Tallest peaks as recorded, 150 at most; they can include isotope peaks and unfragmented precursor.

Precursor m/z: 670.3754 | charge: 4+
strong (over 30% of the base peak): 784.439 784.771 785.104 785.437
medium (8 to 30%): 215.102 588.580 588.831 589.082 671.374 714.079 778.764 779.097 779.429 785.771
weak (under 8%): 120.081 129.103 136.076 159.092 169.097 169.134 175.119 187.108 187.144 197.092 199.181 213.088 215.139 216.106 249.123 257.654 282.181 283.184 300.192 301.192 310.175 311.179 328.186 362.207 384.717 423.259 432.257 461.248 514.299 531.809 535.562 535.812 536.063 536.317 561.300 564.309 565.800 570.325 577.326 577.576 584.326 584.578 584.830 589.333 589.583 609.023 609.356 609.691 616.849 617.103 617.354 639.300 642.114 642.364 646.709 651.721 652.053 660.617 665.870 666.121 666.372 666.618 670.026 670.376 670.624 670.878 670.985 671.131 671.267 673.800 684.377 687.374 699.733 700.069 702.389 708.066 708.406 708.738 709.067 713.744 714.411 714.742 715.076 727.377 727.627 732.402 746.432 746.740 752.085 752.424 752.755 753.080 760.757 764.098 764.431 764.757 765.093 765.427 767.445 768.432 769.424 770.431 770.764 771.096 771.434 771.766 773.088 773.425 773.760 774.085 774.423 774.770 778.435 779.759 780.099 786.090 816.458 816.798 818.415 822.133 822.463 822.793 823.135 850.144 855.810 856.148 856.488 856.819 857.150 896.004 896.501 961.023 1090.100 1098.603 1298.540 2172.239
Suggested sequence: [+42.0106]-ATIPDWKLQLLARRRQEEASVR [fairly confident, 90%]
PTMs: acetylation on the N-terminus
Elemental formula: C117H196N38O34
Calculated mass: 2677.4776 Da
Cleavages seen: 11 of 21
Protein's organism: Homo sapiens
Neutral mass: 2677.472 Da
Residues the ladder does not order: L8-R13, R14-E17, A19-V21
Fragment matches:
  784.771 y19+++ M+1
  785.104 y19+++ M+2
  784.439 y19+++
  785.437 y19+++ M+3
  588.831 y19++++ M+1
  589.082 y19++++ M+2
  588.580 y19++++
  714.079 y17+++ M+1
  215.102 b2
  589.333 y19++++ M+3
  713.744 y17+++
  310.175 b3-H2O
  670.624 prec++++ M+1
  714.411 y17+++ M+2
  670.878 prec++++ M+2
  822.463 y20+++ M+1
  670.376 prec++++
  671.131 prec++++ M+3
  752.424 y18+++ M+1
  822.793 y20+++ M+2
  197.092 b2-H2O
  856.148 y21+++ M+1
  752.085 y18+++
  856.488 y21+++ M+2
  822.133 y20+++
  300.192 a3
  175.119 y1
  752.755 y18+++ M+2
  714.742 y17+++ M+3
  666.121 prec-NH3++++
  823.135 y20+++ M+3
  856.819 y21+++ M+3
  609.356 y15+++ M+1
  328.186 b3
  855.810 y21+++
  432.257 y4
  311.179 b3-H2O M+1
  609.023 y15+++
  652.053 y16+++ M+1
  666.372 prec-NH3++++ M+1
  651.721 y16+++
  642.364 y21++++ M+1
  565.800 y9++
  642.114 y21++++
  216.106 b2 M+1
  159.092 immonium W
  665.870 prec-H2O++++
  561.300 y5
  666.618 prec-NH3++++ M+2
  616.849 y20++++
  609.691 y15+++ M+2
  301.192 a3 M+1
  187.108 a2

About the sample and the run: Sample organism: Homo sapiens. Digested with trypsin. Fragmentation type: HCD.